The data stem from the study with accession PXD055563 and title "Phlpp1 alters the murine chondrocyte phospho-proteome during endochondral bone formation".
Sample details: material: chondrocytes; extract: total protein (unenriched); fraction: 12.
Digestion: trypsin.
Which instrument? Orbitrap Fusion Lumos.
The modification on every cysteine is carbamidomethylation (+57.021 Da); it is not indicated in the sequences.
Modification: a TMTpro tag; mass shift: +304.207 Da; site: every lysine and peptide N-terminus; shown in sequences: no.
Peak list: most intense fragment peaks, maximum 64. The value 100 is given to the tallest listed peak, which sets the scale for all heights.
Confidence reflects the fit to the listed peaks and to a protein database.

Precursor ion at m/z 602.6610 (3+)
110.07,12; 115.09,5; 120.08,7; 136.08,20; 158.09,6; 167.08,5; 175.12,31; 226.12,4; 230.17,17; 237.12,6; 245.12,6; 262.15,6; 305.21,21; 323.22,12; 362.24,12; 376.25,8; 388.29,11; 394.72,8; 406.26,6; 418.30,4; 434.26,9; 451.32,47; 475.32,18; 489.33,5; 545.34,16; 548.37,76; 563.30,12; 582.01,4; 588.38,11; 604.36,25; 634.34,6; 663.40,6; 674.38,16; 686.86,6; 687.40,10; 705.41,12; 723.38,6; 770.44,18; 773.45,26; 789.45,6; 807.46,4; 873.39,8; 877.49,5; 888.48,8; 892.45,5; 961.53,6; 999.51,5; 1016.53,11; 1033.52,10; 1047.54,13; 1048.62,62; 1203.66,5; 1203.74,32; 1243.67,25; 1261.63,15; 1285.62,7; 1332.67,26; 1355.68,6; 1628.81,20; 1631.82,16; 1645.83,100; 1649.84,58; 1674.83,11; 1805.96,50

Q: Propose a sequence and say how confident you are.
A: EEARQDVEALVSR (99%)

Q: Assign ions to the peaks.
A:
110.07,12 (n/a); 115.09,5 (n/a); 120.08,7 (n/a); 136.08,20 (n/a); 158.09,6 (y1-NH3); 167.08,5 (n/a); 175.12,31 (y1); 226.12,4 (n/a); 230.17,17 (n/a); 237.12,6 (n/a); 245.12,6 (y2-NH3); 262.15,6 (y2); 305.21,21 (whole tag); 323.22,12 (n/a); 362.24,12 (n/a); 376.25,8 (n/a); 388.29,11 (n/a); 394.72,8 (n/a); 406.26,6 (a1); 418.30,4 (n/a); 434.26,9 (b1); 451.32,47 (n/a); 475.32,18 (n/a); 489.33,5 (n/a); 545.34,16 (y5); 548.37,76 (n/a); 563.30,12 (b2); 582.01,4 (n/a); 588.38,11 (n/a); 604.36,25 (n/a); 634.34,6 (b3); 663.40,6 (n/a); 674.38,16 (y6); 686.86,6 (y12^2); 687.40,10 (n/a); 705.41,12 (n/a); 723.38,6 (b10^2); 770.44,18 (n/a); 773.45,26 (y7); 789.45,6 (n/a); 807.46,4 (n/a); 873.39,8 (n/a); 877.49,5 (n/a); 888.48,8 (y8); 892.45,5 (n/a); 961.53,6 (n/a); 999.51,5 (y9-NH3); 1016.53,11 (y9); 1033.52,10 (b6); 1047.54,13 (n/a); 1048.62,62 (n/a); 1203.66,5 (n/a); 1203.74,32 (n/a); 1243.67,25 (y11); 1261.63,15 (b8); 1285.62,7 (n/a); 1332.67,26 (b9); 1355.68,6 (y12-NH3); 1628.81,20 (n/a); 1631.82,16 (n/a); 1645.83,100 (n/a); 1649.84,58 (n/a); 1674.83,11 (n/a); 1805.96,50 (parent)
Probably mixed in: GLETTATYDPK, 3+, precursor 602.00. Ions: y1 451.32, b2 475.32, y2 548.37, b3 604.36, y3 663.40, b4 705.41, b6 877.49